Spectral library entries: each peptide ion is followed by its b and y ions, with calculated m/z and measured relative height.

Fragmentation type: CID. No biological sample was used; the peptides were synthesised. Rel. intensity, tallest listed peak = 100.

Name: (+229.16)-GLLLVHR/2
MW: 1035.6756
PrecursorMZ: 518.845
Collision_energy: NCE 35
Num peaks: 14
175.119 29 y1
287.192 7 b1
312.178 6 y2
375.753 4 y6++
400.276 20 b2
411.246 5 y3
431.789 19 b6++
513.360 12 b3
524.330 5 y4
626.444 49 b4
637.414 15 y5
725.512 100 b5
750.498 7 y6
862.571 52 b6

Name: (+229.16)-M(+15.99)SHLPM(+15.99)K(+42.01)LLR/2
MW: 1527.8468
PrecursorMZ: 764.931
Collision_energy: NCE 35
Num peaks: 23
288.203 5 y2
377.206 26 b1
401.287 7 y3
408.244 2 y6++
464.238 10 b2
533.315 5 y8++
564.791 7 b7++
571.393 6 y4
576.832 4 y9++
601.297 31 b3
621.333 75 b8++
677.875 7 b9++
714.381 100 b4
718.428 2 y5
811.433 2 b5
815.481 79 y6
928.565 25 y7
958.469 5 b6
1065.624 18 y8
1128.574 4 b7
1152.656 35 y9
1241.658 5 b8
1354.742 18 b9

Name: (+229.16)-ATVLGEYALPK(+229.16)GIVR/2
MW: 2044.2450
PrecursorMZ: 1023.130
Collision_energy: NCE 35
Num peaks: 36
301.207 6 b1
402.255 22 b2
444.293 4 y4
501.323 35 b3
506.347 1 y7++
541.866 2 y8++
614.407 32 b4
623.398 6 y9++
671.429 13 b5
687.919 2 y10++
716.430 4 y11++
772.972 11 y12++
800.472 43 b6
801.551 16 y5
822.506 6 y13++
829.998 5 b12++
873.030 10 y14++
886.540 11 b13++
898.604 100 y6
936.074 17 b14++
963.535 35 b7
1011.688 17 y7
1034.572 42 b8
1082.725 29 y8
1147.656 55 b9
1244.709 4 b10
1245.788 43 y9
1374.831 17 y10
1431.852 69 y11
1544.936 47 y12
1601.967 5 b11
1644.005 12 y13
1658.988 1 b12
1745.052 14 y14
1772.072 1 b13
1871.141 9 b14

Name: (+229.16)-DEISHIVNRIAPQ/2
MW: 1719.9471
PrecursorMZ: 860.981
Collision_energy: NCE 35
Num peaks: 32
244.129 3 y2
315.166 2 y3
345.197 81 b1
428.250 3 y4
462.753 5 b6++
474.240 29 b2
512.287 3 b7++
567.823 2 y10++
569.309 3 b8++
584.352 7 y5
587.324 21 b3
624.365 2 y11++
647.359 33 b9++
674.356 28 b4
688.886 12 y12++
698.394 14 y6
703.901 38 b10++
739.420 74 b11++
787.946 100 b12++
797.463 64 y7
811.415 29 b5
910.547 21 y8
924.499 21 b6
1023.567 14 b7
1047.606 21 y9
1134.638 34 y10
1137.610 7 b8
1247.722 16 y11
1293.711 5 b9
1376.765 34 y12
1406.795 3 b10
1477.832 17 b11

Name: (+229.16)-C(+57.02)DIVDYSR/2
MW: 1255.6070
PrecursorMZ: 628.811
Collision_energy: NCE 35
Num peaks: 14
262.151 1 y2
376.701 4 y6++
390.201 6 b1
425.214 78 y3
505.228 32 b2
540.241 3 y4
618.312 8 b3
639.310 3 y5
717.380 10 b4
752.394 27 y6
832.407 100 b5
867.421 5 y7
995.471 7 b6
1082.503 7 b7

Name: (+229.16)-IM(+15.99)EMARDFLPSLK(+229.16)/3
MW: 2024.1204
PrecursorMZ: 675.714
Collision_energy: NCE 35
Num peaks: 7
376.276 33 y1
489.360 33 y2
576.392 33 y3
619.332 67 b3
620.307 67 b8++
703.905 100 y10++
933.597 33 y6

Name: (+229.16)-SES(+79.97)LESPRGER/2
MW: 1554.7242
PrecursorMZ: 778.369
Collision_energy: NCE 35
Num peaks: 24
304.162 2 y2
317.202 7 b1
361.183 20 y3
415.709 1 y7++
446.245 66 b2
472.251 3 y8++
517.284 5 y4
555.751 2 y9++
598.281 6 b8++
613.243 4 b3
614.337 55 y5
620.272 6 y10++
691.314 19 b10++
701.369 100 y6
726.327 4 b4
830.411 7 y7
855.370 47 b5
942.402 3 b6
943.496 14 y8
1110.494 31 y9
1195.556 10 b8
1239.536 4 y10
1252.577 2 b9
1381.620 22 b10